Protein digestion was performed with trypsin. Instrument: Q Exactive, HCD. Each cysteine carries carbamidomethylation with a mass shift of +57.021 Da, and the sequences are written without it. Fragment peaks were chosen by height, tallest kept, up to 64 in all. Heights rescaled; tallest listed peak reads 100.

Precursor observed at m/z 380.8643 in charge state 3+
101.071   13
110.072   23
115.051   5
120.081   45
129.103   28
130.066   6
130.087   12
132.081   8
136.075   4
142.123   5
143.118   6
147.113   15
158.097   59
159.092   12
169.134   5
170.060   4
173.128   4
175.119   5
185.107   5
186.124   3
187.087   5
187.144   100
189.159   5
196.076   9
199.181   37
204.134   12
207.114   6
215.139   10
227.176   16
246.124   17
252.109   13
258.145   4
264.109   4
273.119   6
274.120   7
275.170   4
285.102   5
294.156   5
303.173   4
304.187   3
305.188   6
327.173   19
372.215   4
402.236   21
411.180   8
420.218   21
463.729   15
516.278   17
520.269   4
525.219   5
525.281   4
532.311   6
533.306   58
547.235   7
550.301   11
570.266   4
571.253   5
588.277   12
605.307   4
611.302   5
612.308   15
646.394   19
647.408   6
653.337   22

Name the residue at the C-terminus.
K, lysine.

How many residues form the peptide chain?
Length: 10 residues.

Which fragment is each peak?
147.11 (y1); 204.13 (y2); 402.24 (y4); 516.28 (y5); 653.34 (y6); 327.17 (y6^2); 463.73 (y8^2); 520.27 (y9^2); 215.14 (b2); 129.10 (y1-18); 130.09 (y1-17); 186.12 (y2-18); 187.14 (a2); 411.18 (internal-SWH); 525.22 (internal-SWHN); 110.07 (imm H); 159.09 (imm W)

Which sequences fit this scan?
TLSWHNPTGK
Match probability: 0.99

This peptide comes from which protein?
Glycogen debranching enzyme (AGL, A0A8V0ZQ64, Gallus gallus), residues 64 to 73.

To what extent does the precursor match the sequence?
The error is -1.1 ppm, given a calculated m/z of 380.8647.

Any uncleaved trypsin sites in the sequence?
Missed cleavages: none.